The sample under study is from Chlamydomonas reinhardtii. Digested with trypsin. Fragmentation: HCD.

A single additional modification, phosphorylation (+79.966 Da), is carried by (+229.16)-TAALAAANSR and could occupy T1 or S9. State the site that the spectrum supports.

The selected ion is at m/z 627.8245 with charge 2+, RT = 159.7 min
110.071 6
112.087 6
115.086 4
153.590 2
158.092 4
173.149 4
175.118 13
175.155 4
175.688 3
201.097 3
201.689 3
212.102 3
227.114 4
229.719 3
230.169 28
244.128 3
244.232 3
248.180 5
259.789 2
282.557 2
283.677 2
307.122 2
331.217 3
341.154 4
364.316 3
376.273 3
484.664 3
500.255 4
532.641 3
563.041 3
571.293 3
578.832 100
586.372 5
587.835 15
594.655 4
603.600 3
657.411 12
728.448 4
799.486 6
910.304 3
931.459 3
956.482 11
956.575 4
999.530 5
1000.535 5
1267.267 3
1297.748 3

The assignment to S9 agrees with b4 at 586.372, b5 at 657.411 and b7 at 799.486, while the assignment to T1 does not. The modified residue is S9: (+229.16)-TAALAAANS(+79.97)R.

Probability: 99%
Fragment annotation: y1 = 175.118; b1 = 331.217; b4 = 586.372; b5 = 657.411; b6 = 728.448; b7 = 799.486; y1-NH3 = 158.092; y5-H3PO4 = 500.255; y6-H3PO4 = 571.293; parent-H3PO4 2+ = 578.832; immonium R-NH3 = 112.087; cleaved tag = 230.169